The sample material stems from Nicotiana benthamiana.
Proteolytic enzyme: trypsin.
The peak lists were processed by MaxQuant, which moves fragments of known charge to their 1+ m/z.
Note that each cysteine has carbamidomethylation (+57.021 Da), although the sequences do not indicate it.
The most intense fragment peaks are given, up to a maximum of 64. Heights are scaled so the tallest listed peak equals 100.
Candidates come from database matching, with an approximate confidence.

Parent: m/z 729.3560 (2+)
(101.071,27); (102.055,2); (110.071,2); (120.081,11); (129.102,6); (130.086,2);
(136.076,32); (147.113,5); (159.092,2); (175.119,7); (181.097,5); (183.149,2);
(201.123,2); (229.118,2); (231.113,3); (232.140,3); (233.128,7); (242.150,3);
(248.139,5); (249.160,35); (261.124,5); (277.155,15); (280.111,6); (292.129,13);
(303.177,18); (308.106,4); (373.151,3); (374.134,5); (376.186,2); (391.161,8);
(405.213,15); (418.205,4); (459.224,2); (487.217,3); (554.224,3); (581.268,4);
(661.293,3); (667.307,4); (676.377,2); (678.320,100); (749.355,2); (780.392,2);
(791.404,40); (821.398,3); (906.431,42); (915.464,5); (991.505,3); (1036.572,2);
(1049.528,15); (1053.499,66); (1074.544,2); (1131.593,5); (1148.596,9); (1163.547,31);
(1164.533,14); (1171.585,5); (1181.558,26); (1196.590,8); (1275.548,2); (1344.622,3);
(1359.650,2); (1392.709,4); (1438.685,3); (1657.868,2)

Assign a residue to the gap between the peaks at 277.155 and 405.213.
The distance between the peaks is 128.058, which fits the residue mass of glutamine (Q), 128.059.

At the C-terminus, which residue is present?
Arginine, written R.

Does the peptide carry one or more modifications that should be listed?
No, nothing to report.

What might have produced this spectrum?
LYQFDLPYDAGR
Posterior probability: 99%
Close rivals: none

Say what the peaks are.
175.119: y1 +R, 232.140: y2 +G, 303.177: y3 +A, 418.205: y4 +D, 581.268: y5 +Y, 678.320: y6 +P, 791.404: y7 +L, 906.431: y8 +D, 1053.499: y9 +F, 1181.558: y10 +Q, 1344.622: y11 +Y, 277.155: b2 +LY, 405.213: b3 +Q, 667.307: b5 +FD, 780.392: b6 +L, 661.293: y6-NH3, 1163.547: y10-H2O, 1164.533: y10-NH3, 249.160: a2, 201.123: int(DL-CO), 229.118: int(DL), 233.128: int(PY-CO), 261.124: int(PY), 292.129: int(YQ), 376.186: int(FDL), 391.161: int(QFD), 554.224: int(YQFD), 101.071: immonium Q, 120.081: immonium F, 136.076: immonium Y